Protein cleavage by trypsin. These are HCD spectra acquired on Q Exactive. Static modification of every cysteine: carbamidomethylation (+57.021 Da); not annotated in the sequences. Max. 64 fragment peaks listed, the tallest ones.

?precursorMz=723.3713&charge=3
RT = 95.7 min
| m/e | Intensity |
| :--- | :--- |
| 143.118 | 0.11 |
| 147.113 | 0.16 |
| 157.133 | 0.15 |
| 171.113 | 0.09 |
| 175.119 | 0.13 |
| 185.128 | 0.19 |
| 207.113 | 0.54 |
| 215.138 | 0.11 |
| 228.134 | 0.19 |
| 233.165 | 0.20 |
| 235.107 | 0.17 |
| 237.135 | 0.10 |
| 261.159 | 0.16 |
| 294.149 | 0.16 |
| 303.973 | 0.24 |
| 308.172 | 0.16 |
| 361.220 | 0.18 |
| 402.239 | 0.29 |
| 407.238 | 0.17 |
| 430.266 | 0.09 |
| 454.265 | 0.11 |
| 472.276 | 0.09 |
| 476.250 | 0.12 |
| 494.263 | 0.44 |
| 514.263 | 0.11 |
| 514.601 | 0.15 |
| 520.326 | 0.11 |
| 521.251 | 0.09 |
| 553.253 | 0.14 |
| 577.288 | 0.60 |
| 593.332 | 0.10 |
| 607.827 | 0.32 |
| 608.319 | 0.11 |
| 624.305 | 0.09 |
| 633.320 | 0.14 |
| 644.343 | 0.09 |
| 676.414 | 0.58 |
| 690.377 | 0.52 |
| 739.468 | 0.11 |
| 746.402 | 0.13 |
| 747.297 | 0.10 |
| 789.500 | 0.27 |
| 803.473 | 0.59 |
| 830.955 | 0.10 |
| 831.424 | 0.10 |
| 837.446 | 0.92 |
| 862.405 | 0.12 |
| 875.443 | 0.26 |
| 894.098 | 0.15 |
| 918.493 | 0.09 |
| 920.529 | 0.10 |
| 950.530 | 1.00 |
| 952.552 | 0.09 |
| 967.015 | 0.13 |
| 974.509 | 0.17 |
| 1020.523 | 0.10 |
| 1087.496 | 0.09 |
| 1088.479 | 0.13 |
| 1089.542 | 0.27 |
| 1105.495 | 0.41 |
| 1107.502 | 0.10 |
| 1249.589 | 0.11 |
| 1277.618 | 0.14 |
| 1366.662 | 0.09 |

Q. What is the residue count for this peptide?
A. Residues: 20.

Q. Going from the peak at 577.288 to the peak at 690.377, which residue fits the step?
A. The interval measures 113.089 and matches leucine or isoleucine (L/I), residue mass 113.084.

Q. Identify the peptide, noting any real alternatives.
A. IASSIGCSTNNILFLTDVSR (99%)

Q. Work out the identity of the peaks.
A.
950.53,y8
837.45,y7
577.29,y5
690.38,y6
1105.50,b11
185.13,b2
361.22,y3
157.13,a2
175.12,y1
476.25,y4
454.27,b5-H2O
472.28,b5
Likely also present: VAGMDVELTVEER (2+, m/z 724.36): b2 171.11, b3 228.13, y5 633.32, y6 746.40, y7 875.44, y8 974.51, y9 1089.54